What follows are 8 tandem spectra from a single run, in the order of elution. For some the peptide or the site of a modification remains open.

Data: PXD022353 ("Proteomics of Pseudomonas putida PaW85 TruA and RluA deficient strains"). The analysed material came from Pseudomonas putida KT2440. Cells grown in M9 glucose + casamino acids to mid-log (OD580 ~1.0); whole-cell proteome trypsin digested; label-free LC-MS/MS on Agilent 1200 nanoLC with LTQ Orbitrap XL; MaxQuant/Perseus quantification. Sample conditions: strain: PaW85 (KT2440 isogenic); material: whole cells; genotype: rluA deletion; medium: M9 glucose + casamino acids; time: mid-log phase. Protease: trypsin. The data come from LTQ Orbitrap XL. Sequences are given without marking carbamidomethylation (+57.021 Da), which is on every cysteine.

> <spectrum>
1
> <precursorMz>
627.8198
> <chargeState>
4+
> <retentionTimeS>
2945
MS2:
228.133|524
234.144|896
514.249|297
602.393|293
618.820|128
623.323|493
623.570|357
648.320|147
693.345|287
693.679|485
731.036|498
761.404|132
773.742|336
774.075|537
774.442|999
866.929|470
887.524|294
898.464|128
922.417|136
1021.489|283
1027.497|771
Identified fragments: none
Likeliest peptide: none found

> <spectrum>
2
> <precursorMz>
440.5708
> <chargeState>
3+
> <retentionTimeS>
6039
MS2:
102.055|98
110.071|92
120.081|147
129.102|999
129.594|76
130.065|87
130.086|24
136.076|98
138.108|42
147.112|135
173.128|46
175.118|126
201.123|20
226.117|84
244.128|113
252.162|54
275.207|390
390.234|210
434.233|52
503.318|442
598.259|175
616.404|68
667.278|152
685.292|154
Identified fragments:
y1	147.112
y2	275.207
y2 2+	138.108
y3	390.234
y4	503.318
y4 2+	252.162
y5	616.404
y1-H2O	129.102
y1-NH3	130.086
y2-NH3 2+	129.594
b5-H2O	598.259
b6-H2O	685.292
a1	102.055
precursor-H2O 3+	434.233
internal-SL-CO	173.128
internal-SL	201.123
internal-DK	244.128
Likeliest peptide: EGKWDSLLDKK with an M+1 precursor
Assignment confidence: near certain
Molecular formula: C59H95N15O19; Organism: Pseudomonas putida; Order taken from the database: E1-S6

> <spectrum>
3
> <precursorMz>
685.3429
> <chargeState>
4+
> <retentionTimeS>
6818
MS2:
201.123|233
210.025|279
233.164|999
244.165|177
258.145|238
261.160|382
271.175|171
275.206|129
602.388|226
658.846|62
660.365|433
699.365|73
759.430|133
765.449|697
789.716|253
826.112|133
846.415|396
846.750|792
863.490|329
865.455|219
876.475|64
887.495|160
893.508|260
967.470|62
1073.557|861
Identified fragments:
y2	244.165
y7	699.365
y9	967.470
y12 2+	658.846
y21 3+	789.716
y23 3+	846.415
b2	201.123
b3	258.145
y23 3+ M+1	846.750
Likeliest peptide: SLGIAADFHEKHDVHIHMPEGATPK with an M+1 precursor
Assignment confidence: very likely
Molecular formula: C121H185N35O36S; Organism: Pseudomonas putida; Order taken from the database: S1-L2, A5-D13, V14-I16, H17-M18, P19-T23, P24-K25

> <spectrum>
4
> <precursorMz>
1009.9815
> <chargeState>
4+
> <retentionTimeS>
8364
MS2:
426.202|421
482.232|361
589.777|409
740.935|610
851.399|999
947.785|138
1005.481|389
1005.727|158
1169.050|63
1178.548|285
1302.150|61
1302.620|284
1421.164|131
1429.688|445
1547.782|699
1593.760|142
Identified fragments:
y5	482.232
y9	851.399
y9 2+	426.202
y12	1178.548
y12 2+	589.777
b26 2+	1429.688
b26-NH3 2+	1421.164
precursor-NH3 4+	1005.481
precursor-NH3 4+ M+1	1005.727
Likeliest peptide: EYTTQEHLVSLHSFALTSSREDAPSAPTEPNASPAHAS with an M+1 precursor
Assignment confidence: toss-up

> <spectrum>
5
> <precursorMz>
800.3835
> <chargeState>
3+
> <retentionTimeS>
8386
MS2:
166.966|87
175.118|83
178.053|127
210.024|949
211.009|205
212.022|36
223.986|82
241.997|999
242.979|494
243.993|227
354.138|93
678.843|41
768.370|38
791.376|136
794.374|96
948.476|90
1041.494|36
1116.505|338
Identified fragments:
y1	175.118
y16 2+	948.476
b9	1041.494
precursor-NH3 3+	794.374
Likeliest peptide: CRADEGRVPNALMAEYYVQR with an M+1 precursor
Assignment confidence: toss-up

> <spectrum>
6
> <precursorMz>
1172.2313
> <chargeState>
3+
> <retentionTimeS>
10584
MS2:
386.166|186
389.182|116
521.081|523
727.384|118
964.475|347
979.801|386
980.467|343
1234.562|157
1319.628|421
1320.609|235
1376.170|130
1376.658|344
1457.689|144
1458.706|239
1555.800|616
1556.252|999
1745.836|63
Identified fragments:
y6	727.384
y22 2+	1234.562
y24 2+	1319.628
y25 2+	1376.170
y26 2+	1457.689
b17	1745.836
b4-H2O	386.166
Likeliest peptide: SQSTPVYLGLTNESGNPHLGQMNFVDNQVNPR with an M+1 precursor
Assignment confidence: toss-up

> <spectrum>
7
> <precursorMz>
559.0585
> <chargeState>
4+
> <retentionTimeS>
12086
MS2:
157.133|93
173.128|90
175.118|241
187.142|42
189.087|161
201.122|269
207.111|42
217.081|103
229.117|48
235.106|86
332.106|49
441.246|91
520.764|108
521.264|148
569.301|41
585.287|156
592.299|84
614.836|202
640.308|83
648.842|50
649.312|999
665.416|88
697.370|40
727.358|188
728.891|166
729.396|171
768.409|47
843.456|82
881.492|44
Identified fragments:
y1	175.118
y9 2+	520.764
y10 2+	585.287
y12 2+	649.312
y14 2+	727.358
b6	665.416
y12-H2O 2+	640.308
internal-ES-CO	189.087
internal-EV-CO	201.122
internal-ES	217.081
internal-EV	229.117
y9 2+ M+1	521.264
Likeliest peptide: LPLEVLLGVGAESEAHIDGRR with an M+2 precursor
Assignment confidence: very likely
Molecular formula: C97H163N29O31; Organism: Pseudomonas putida; Order taken from the database: L1-L6, G8-V9, G10-A11, S13-R20

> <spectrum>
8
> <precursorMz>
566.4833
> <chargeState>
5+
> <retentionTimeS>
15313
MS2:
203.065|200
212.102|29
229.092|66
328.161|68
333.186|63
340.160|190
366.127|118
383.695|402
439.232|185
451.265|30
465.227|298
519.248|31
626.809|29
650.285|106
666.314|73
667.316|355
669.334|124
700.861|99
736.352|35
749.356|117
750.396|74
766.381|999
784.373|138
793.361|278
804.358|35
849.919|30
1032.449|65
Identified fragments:
y3	333.186
y5	519.248
y6	666.314
y11 2+	626.809
y14 2+	793.361
y15 2+	849.919
b7	784.373
b12-H2O 2+	669.334
y6 M+1	667.316
Likeliest peptide: MDNRPVAMVILDAFGKYTHFADASR with an M+3 precursor
Assignment confidence: very likely
Molecular formula: C125H193N35O36S2; Organism: Pseudomonas putida; Order taken from the database: M1-A7, M8-I10, D12-F14, G15-H19, A21-D22, A23-R25